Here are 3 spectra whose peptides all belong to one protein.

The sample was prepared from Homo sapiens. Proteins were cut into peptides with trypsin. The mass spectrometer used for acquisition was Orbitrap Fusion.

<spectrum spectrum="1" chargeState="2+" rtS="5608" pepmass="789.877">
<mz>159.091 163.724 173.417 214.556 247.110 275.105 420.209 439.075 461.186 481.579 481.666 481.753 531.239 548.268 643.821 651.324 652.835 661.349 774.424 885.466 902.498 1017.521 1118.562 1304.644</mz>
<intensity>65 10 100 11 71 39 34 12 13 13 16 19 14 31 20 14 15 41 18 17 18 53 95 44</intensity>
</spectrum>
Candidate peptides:
1) C(+58.01)LWTDQLLQGSEK (99%)
Assignments:
m/z 1118.562: y10
m/z 247.110: a2
m/z 159.091: Imm-W
m/z 1017.521: y9
m/z 1304.644: y11
m/z 661.349: y6
m/z 275.105: b2
m/z 420.209: y4
m/z 548.268: y5
m/z 643.821: y11-H2O 2+
m/z 774.424: y7
m/z 902.498: y8
m/z 885.466: y8-NH3
m/z 652.835: y11 2+
m/z 531.239: y5-NH3
m/z 461.186: b3

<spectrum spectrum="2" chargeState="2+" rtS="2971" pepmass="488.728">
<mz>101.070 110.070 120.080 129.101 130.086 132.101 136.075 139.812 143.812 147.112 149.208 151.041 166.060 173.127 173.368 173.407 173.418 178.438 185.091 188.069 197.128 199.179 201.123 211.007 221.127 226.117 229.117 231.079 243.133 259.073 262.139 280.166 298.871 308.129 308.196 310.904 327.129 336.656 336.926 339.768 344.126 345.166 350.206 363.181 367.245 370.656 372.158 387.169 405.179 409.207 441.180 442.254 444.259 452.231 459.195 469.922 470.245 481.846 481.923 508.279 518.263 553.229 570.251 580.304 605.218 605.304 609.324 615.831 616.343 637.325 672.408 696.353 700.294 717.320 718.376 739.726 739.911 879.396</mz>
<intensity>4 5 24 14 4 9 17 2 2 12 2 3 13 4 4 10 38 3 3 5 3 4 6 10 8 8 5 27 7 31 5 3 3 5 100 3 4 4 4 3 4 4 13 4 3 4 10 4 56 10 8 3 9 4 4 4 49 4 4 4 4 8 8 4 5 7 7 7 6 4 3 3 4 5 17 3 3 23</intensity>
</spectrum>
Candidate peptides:
1) PC(+58.01)LSIPC(+58.01)K (99%)
Assignments:
m/z 405.179: y3
m/z 259.073: b2
m/z 231.079: a2
m/z 879.396: y7
m/z 718.376: y6
m/z 129.101: y1-H2O
m/z 147.112: y1
m/z 372.158: b3
m/z 441.180: b4-H2O
m/z 605.304: y5
m/z 308.129: y2
m/z 459.195: b4
m/z 387.169: y3-H2O
m/z 518.263: y4
m/z 130.086: y1-NH3

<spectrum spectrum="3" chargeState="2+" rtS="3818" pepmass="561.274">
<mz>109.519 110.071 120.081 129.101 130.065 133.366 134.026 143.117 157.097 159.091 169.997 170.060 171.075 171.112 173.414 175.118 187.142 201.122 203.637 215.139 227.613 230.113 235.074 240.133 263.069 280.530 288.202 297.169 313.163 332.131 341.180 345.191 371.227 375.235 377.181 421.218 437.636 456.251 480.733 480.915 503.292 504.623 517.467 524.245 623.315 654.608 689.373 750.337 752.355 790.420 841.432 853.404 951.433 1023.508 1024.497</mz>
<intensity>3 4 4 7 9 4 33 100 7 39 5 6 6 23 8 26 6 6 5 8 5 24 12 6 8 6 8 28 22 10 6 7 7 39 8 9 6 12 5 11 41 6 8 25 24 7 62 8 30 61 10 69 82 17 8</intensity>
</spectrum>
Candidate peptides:
1) GLC(+58.01)TWQSLR (99%)
Assignments:
m/z 143.117: a2
m/z 951.433: y7
m/z 689.373: y5
m/z 790.420: y6
m/z 503.292: y4
m/z 375.235: y3
m/z 159.091: Imm-W
m/z 175.118: y1
m/z 524.245: y8-NH3 2+
m/z 171.112: b2
m/z 235.074: C(+58.01)T-CO internal
m/z 332.131: b3
m/z 263.069: C(+58.01)T internal
m/z 288.202: y2
m/z 345.191: y5 2+
m/z 201.122: SL internal

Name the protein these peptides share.
Metalloproteinase inhibitor 1 (TIMP1, P01033).

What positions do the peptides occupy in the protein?
PCLSIPCK (154-161), CLWTDQLLQGSEK (168-180), GLCTWQSLR (195-203).

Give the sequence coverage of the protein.
The peptides include 30 of the 207 residues of the protein (14%).